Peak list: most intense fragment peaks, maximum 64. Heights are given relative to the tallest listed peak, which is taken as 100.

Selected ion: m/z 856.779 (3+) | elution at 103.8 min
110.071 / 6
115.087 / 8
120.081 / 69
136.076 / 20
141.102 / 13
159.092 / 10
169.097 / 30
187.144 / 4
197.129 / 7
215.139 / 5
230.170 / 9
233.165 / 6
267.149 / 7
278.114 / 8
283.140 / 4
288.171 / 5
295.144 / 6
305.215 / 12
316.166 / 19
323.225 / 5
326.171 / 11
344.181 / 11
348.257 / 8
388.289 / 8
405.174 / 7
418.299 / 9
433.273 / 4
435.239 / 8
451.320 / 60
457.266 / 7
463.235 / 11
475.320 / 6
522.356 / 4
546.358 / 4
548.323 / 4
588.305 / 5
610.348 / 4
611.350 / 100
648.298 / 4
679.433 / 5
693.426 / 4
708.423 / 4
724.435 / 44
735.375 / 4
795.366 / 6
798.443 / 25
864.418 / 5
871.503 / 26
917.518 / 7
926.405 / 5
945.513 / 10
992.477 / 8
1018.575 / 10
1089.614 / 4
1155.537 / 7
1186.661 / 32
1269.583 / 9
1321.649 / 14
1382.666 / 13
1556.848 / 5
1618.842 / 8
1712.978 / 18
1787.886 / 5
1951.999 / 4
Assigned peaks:
y1 +K[TMTpro]	451.320
y2 +C[Carbamidomethyl]	611.350
y3 +L	724.435
y4 +F	871.503
y5 +F	1018.575
y6 +A	1089.614
y7 +P	1186.661
b2 +LT	215.139
b3 +E	344.181
b4 +L	457.266
b5 +M	588.305
b6 +F	735.375
b7 +E	864.418
b8 +Q	992.477
b9 +Y	1155.537
b10 +N	1269.583
b11 +I	1382.666
b2-H2O	197.129
b3-H2O	326.171
a2	187.144
PA-CO internal	141.102
PA internal	169.097
FF-CO internal	267.149
YN internal	278.114
FF internal	295.144
PAF internal	316.166
FEQ internal	405.174
PAFF internal	463.235
imm(F)	120.081
imm(Y)	136.076
cleaved tag	305.215
Top candidate: LTELMFEQYNIPAFFLC[Carbamidomethyl]K[TMTpro]
Assignment confidence: 99%
Modifications: carbamidomethylation on C17 and a TMTpro tag on K18 | Chemical formula: C115[13C]7H183N23[15N]2O31S2 | Theoretical neutral mass: 2567.3129 Da | Matched intensity: 71% | Measured neutral mass: 2567.315 Da | Order taken from the database: L1-T2

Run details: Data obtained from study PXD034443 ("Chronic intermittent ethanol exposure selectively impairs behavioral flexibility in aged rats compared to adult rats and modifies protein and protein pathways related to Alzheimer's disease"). Organism(s): Rattus norvegicus. Conditions of this sample: material: hippocampus; time: young adult (8 weeks old at start); tmt mix: ethanol gavage and water gavage rats; fraction: 14. Enzymatic digestion was performed using trypsin. Spectrometer: Q Exactive HF.